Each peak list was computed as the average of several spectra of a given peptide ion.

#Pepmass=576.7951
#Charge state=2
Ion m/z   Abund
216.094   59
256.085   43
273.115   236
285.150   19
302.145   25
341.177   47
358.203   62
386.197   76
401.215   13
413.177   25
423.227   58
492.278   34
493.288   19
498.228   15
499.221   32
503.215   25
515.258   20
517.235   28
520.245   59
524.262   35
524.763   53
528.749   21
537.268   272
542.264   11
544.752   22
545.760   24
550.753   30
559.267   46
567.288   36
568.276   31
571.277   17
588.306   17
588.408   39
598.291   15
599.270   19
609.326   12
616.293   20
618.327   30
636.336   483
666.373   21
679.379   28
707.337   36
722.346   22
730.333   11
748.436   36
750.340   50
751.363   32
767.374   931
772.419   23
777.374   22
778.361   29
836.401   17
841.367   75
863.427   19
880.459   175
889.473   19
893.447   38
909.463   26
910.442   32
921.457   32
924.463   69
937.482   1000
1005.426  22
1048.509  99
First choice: SQGIMVNTFR - confident, 99%
PTMs: none
Chemical formula: C49H81N15O15S
Calculated monoisotopic mass: 1151.5757 Da
Fragment ions: 937.482 = y8, 767.374 = y6, 636.336 = y5, 537.268 = y4, 273.115 = b3, 880.459 = y7, 1048.509 = y9-NH3, 386.197 = b4, 358.203 = a4, 520.245 = y4-NH3, 216.094 = b2, 423.227 = y3, 524.763 = y9-NH3 2+, 750.340 = y6-NH3, 256.085 = b3-NH3, 524.262 = y9-H2O 2+, 499.221 = b5-H2O, 568.276 = precursor-NH3 2+, 618.327 = y5-H2O, 517.235 = b5, 302.145 = internal-GIM, 599.270 = b6-NH3, 863.427 = y7-NH3, 598.291 = b6-H2O, 401.215 = internal-GIMV

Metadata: The sample was obtained from Zea mays. MS2 fragmentation method: CID.